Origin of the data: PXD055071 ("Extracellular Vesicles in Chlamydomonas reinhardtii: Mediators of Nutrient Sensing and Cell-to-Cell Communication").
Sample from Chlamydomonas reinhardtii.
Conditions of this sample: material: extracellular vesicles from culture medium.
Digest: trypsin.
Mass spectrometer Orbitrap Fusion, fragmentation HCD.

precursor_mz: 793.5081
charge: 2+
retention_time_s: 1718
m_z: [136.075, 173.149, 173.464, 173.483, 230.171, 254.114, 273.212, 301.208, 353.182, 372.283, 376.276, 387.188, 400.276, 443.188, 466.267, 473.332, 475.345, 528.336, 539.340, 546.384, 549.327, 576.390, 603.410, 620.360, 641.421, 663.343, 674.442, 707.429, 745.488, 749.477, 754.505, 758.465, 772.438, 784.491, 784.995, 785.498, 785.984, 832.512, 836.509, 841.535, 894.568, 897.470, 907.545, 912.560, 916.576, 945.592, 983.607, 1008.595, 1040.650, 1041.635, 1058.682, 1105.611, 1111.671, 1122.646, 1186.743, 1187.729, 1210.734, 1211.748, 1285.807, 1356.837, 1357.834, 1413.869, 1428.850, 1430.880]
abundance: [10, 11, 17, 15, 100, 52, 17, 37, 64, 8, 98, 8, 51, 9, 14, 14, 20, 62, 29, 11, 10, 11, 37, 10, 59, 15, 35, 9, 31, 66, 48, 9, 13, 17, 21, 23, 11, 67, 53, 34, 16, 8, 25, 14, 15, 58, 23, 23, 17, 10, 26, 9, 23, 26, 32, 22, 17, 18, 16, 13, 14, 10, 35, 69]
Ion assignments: 376.276 [y1]; 475.345 [y2]; 546.384 [y3]; 603.410 [y4]; 674.442 [y5]; 745.488 [y6]; 832.512 [y7]; 945.592 [y8]; 1058.682 [y9]; 1186.743 [y10]; 1285.807 [y11]; 301.208 [b1]; 400.276 [b2]; 528.336 [b3]; 641.421 [b4]; 754.505 [b5]; 841.535 [b6]; 912.560 [b7]; 983.607 [b8]; 1040.650 [b9]; 1111.671 [b10]; 1210.734 [b11]; 894.568 [b7-H2O]; 273.212 [a1]; 372.283 [a2]; 784.491 [precursor-H2O^2]; 784.995 [precursor-NH3^2]; 230.171 [tag ion]; 785.498 [precursor-NH3^2 M+1]; 1211.748 [b11 M+1]
Likeliest peptide: [TMT6plex]-AVQLLSAAGAVK[TMT6plex], probability 99%
Monoisotopic mass: 1584.9969 Da; Error: +3.0 ppm; Explained intensity: 59%; Cleavages seen: 11 of 11; Termini: one end was not made by the enzyme; Order taken from the database: none